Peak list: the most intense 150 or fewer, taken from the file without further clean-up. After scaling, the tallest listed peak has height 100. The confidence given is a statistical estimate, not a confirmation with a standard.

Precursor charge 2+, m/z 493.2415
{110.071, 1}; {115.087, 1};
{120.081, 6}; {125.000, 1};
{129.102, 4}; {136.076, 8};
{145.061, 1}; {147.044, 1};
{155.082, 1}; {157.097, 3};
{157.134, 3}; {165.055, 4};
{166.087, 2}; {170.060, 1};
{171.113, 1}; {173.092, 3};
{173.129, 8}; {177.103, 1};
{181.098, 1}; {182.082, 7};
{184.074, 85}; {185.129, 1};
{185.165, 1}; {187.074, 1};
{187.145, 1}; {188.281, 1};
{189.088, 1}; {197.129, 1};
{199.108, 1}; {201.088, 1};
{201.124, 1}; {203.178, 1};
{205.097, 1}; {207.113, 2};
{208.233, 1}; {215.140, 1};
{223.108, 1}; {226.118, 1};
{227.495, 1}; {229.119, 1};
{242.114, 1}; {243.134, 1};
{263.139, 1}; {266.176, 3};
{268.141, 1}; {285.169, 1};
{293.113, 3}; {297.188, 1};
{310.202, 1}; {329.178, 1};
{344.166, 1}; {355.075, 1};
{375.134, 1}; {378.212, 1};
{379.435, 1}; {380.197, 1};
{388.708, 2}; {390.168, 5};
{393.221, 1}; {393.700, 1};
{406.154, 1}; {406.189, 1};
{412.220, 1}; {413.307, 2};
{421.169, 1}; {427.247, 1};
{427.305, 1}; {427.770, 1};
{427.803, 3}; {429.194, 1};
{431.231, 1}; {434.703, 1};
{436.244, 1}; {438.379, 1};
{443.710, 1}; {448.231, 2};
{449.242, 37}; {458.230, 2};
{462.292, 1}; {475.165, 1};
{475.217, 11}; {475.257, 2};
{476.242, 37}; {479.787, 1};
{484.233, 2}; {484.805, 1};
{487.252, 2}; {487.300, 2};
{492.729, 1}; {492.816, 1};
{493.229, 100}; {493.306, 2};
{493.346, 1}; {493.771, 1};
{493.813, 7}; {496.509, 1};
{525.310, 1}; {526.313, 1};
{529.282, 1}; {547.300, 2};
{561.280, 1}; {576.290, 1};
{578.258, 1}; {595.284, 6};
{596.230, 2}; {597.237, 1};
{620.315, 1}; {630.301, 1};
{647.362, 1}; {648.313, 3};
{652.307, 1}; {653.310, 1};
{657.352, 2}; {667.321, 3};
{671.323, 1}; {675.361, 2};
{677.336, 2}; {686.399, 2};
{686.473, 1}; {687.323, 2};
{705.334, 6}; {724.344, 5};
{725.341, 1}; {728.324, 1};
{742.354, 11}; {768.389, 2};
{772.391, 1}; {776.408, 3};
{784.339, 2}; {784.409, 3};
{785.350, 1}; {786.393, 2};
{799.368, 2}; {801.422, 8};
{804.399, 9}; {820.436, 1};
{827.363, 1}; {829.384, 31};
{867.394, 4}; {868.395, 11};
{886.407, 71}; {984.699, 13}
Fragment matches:
182.082 y1
595.284 y4
742.354 y5
829.384 y6
886.407 y7
443.710 y7(2+)
157.097 b2
547.300 b5
675.361 b6
804.399 b7
293.113 y2-18
421.169 y3-18
578.258 y4-17
724.344 y5-18
406.189 y6-18(2+)
868.395 y7-18
434.703 y7-18(2+)
226.118 b3-18
657.352 b6-18
329.178 b6-18(2+)
786.393 b7-18
393.700 b7-18(2+)
129.102 a2
647.362 a6
776.408 a7
484.233 precursor-18(2+)
448.231 internal-GSFR
561.280 internal-FRQE
120.081 immonium F
136.076 immonium Y
Putative IDs: {"VGSFRQEY": "99%"}
Modified residues: none | Calculated monoisotopic mass: 984.4665 Da | Error: +2.0 ppm | Intensity explained: 31% | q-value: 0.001 | Neutral mass: 984.468 Da | Order taken from the database: none

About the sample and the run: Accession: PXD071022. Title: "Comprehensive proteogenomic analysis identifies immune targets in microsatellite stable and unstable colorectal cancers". Species of origin: Homo sapiens. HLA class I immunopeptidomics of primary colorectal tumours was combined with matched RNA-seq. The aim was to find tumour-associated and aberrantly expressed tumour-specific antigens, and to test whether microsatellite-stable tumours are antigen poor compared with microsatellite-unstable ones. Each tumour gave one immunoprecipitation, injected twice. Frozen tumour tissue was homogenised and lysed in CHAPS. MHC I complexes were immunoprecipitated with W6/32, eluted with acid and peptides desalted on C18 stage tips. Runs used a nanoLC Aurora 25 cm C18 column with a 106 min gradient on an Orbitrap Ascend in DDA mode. Sample conditions: material: primary tumor tissue (colon); clinical group: colorectal signet ring cell carcinoma; extract: HLA class I peptides (W6/32 immunoprecipitation). Keep in mind that nobody digested this sample with a protease before measuring it. MS/MS acquired on Orbitrap Ascend.